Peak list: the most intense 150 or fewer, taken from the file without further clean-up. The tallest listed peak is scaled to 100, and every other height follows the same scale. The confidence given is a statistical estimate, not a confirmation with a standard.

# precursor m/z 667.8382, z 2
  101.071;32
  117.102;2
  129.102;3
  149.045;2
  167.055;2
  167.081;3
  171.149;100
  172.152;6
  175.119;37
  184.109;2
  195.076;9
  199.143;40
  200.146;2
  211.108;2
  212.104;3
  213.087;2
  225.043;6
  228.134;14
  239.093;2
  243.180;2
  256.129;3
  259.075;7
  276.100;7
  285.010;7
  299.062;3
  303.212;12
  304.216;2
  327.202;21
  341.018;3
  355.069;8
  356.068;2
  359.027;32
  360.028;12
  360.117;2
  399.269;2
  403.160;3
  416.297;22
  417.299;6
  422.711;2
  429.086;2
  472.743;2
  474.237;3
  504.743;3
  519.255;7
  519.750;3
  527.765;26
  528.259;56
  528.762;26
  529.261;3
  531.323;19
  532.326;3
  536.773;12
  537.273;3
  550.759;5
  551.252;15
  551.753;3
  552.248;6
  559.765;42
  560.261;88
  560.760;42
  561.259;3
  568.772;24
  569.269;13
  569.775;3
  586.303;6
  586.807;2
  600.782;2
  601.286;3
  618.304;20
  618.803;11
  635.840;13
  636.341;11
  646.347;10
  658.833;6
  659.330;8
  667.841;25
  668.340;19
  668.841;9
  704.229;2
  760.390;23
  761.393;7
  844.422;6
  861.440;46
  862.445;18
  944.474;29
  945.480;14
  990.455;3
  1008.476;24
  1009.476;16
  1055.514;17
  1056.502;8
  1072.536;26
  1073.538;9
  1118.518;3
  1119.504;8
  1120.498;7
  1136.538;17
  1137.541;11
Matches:
#1 VVQM(+15.99)TNDDIKR, probability 99%
Molecular formula: C54H95N17O20S; Cleavages seen: 10 of 10; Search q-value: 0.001; Precursor neutral mass: 1333.662 Da; Residues the ladder does not order: none
Assigned peaks: y1 175.119, y2 303.212, y3 416.297, y4 531.323, y5 646.347, y6 760.390, y7 861.440, y8 1008.476, y8++ 504.743, y9 1136.538, y9++ 568.772, y10++ 618.304, b2 199.143, b3 327.202, b4 474.237, y3-NH3 399.269, y7-NH3++ 422.711, y8-CH4SO 944.474, y8-H2O 990.455, y8-CH4SO++ 472.743, y9-CH4SO 1072.536, y9-H2O 1118.518, y9-NH3 1119.504, y9-CH4SO++ 536.773, y9-H2O++ 559.765, y9-NH3++ 560.261, y10-CH4SO++ 586.303, a2 171.149, precursor-CH4SO++ 635.840, precursor-H2O++ 658.833, precursor-NH3++ 659.330, precursor++ 667.841, internal VQ 228.134, internal QM(+15.99) 276.100, Imm-Q 101.071, a2 isotope 172.152, b2 isotope 200.146, y2 isotope 304.216, y3 isotope 417.299, y4 isotope 532.326, y9-CH4SO++ isotope 537.273, y9-NH3++ isotope 560.760, y9-NH3++ 2nd isotope 561.259, y9++ isotope 569.269, y9++ 2nd isotope 569.775, y10-CH4SO++ isotope 586.807, y10++ isotope 618.803, precursor-CH4SO++ isotope 636.341, precursor++ isotope 668.340, precursor++ 2nd isotope 668.841, y6 isotope 761.393, y7 isotope 862.445, y8-CH4SO isotope 945.480, y8 isotope 1009.476, y9-CH4SO isotope 1073.538, y9-NH3 isotope 1120.498, y9 isotope 1137.541

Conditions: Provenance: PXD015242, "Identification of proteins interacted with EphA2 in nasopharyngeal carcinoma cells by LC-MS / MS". Sample source (organism): Homo sapiens. Sample conditions: strain: 5-8F nasopharyngeal carcinoma cell line; material: cell lysate; health: nasopharyngeal carcinoma; extract: anti-EphA2 co-immunoprecipitate, SDS-PAGE in-gel tryptic digest. Proteins were cut into peptides with trypsin. MS2 spectra: HCD, acquired on Q Exactive.